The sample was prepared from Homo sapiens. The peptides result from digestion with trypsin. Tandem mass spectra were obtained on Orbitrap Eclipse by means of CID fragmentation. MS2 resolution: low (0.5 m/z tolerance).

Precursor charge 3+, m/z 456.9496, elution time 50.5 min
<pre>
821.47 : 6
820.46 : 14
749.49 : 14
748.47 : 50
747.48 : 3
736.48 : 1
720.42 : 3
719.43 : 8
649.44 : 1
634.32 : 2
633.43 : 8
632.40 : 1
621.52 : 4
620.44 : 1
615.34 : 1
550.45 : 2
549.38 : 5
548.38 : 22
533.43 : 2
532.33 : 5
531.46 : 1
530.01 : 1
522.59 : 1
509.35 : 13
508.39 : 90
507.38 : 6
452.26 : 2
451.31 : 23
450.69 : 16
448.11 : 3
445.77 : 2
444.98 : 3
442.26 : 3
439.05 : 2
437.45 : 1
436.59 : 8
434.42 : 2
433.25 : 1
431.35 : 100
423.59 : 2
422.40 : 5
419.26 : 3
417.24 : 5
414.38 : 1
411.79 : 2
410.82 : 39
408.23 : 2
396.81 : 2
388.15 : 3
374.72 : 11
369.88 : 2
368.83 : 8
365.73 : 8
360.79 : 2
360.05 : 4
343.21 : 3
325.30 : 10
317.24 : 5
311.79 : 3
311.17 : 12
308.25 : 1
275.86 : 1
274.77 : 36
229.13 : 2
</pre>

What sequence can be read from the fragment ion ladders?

At charge 3+, a precursor m/z of 456.9496 gives a neutral mass of 1367.827 Da.

y ions read from the C-terminal end; the starting point is water plus a proton (19.018):
y1 451.31: +432.29 = K(+304.21)
y2 508.39: +57.08 = G
y3 621.52: +113.13 = L/I
From the last y ion to the intact peptide (MH+): 747.31 = unidentified residues

b ladder from the N-terminus, baseline proton = 1.007:
b2 532.33: +531.32 = a gap consistent with A + R, or L/I + N, or Q + V, after taking off the terminal +304.21
b3 633.43: +101.10 = T
b4 748.47: +115.04 = D
Whole peptide (MH+, less water) minus the last b ion: 602.35 = unidentified residues

What the steps support is [gap 531.32]TDLGK[+304.2071]; they leave the rest open. I and L are not distinguished.

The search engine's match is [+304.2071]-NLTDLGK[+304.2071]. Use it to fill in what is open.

[+304.2071]-NL weighs 531.334, for the gap of 531.32.
Its calculated mass is 1367.827 Da, and the precursor gives 1367.827.

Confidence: 0.99
Explained peaks: 311.17 (y3++); 365.73 (b4-H2O++); 368.83 (y4++); 374.72 (b4++); 431.35 (b5++); 451.31 (y1+); 452.26 (y1+ isotope); 508.39 (y2+); 509.35 (y2+ isotope); 532.33 (b2+); 621.52 (y3+); 633.43 (b3+); 634.32 (b3+ isotope); 719.43 (y4-NH3+); 720.42 (y4-NH3+ isotope); 748.47 (b4+); 749.49 (b4+ isotope); 820.46 (y5-NH3+); 821.47 (y5-NH3+ isotope)